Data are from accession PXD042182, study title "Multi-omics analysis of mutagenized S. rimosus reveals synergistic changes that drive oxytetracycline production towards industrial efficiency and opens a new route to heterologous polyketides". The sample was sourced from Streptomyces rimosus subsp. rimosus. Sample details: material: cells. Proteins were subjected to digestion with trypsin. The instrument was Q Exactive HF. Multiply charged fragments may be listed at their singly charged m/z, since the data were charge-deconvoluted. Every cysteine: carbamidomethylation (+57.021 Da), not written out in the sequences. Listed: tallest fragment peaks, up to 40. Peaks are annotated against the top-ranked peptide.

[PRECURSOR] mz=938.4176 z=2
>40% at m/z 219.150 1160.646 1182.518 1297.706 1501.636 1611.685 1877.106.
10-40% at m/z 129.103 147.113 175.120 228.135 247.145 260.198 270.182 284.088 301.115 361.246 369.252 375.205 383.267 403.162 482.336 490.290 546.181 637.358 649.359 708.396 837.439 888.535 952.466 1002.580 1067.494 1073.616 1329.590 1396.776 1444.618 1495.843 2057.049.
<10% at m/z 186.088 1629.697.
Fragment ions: 147.11: y1 | 260.20: y2 | 361.25: y3 | 490.29: y4 | 637.36: y5 | 708.40: y6 | 837.44: y7 | 952.47: y8 | 1067.49: y9 | 1182.52: y10 | 1329.59: y11 | 1444.62: y12 | 1501.64: y13 | 1629.70: y14 | 247.15: b2 | 375.21: b3 | 129.10: y1-H2O | 1611.69: y14-H2O | 219.15: a2 | 186.09: internal-QG | 228.14: internal-VQ | 301.12: internal-QGD
Ranked matches:
  FVQGDFDDDEAFETLK (very strong)
PTMs: none | Cleavages seen: 14 of 15 | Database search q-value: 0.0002 | Neutral mass: 1874.821 Da | Order not fixed by the main ion series: F1-V2